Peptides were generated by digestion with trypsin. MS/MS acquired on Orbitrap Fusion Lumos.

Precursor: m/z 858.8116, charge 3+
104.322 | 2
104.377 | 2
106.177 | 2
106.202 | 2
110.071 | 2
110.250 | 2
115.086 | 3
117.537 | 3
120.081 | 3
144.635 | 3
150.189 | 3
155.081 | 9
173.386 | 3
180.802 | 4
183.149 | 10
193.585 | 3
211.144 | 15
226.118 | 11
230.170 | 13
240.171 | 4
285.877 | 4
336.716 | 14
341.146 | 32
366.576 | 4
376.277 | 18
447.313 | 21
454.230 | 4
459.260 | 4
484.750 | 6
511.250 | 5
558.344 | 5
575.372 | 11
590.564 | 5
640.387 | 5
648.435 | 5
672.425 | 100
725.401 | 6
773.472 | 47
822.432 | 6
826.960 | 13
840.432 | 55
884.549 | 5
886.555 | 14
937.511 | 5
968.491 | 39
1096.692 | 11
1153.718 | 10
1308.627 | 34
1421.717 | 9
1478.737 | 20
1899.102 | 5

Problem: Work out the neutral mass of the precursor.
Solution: Evaluating 3 × (m/z − 1.00728) gives 2573.413 Da.

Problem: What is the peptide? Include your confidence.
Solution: NLRVNAGDQPGADLGPLITPQAK[TMT6plex] - secure, 99%

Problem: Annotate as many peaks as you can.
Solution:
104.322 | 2 unassigned
104.377 | 2 unassigned
106.177 | 2 unassigned
106.202 | 2 unassigned
110.071 | 2 unassigned
110.250 | 2 unassigned
115.086 | 3 unassigned
117.537 | 3 unassigned
120.081 | 3 unassigned
144.635 | 3 unassigned
150.189 | 3 unassigned
155.081 | 9 int(PG)
173.386 | 3 unassigned
180.802 | 4 unassigned
183.149 | 10 int(PL-CO)
193.585 | 3 unassigned
211.144 | 15 int(PL)
226.118 | 11 int(QP)
230.170 | 13 cleaved tag
240.171 | 4 unassigned
285.877 | 4 unassigned
336.716 | 14 y4^2
341.146 | 32 int(DQP)
366.576 | 4 unassigned
376.277 | 18 y1
447.313 | 21 y2
454.230 | 4 int(PGADL)
459.260 | 4 unassigned
484.750 | 6 b9^2
511.250 | 5 int(PGADLG)
558.344 | 5 y3-NH3
575.372 | 11 y3
590.564 | 5 unassigned
640.387 | 5 unassigned
648.435 | 5 unassigned
672.425 | 100 y4
725.401 | 6 b7
773.472 | 47 y5
822.432 | 6 unassigned
826.960 | 13 unassigned
840.432 | 55 b8
884.549 | 5 unassigned
886.555 | 14 y6
937.511 | 5 unassigned
968.491 | 39 b9
1096.692 | 11 y8
1153.718 | 10 y9
1308.627 | 34 b13
1421.717 | 9 b14
1478.737 | 20 b15
1899.102 | 5 unassigned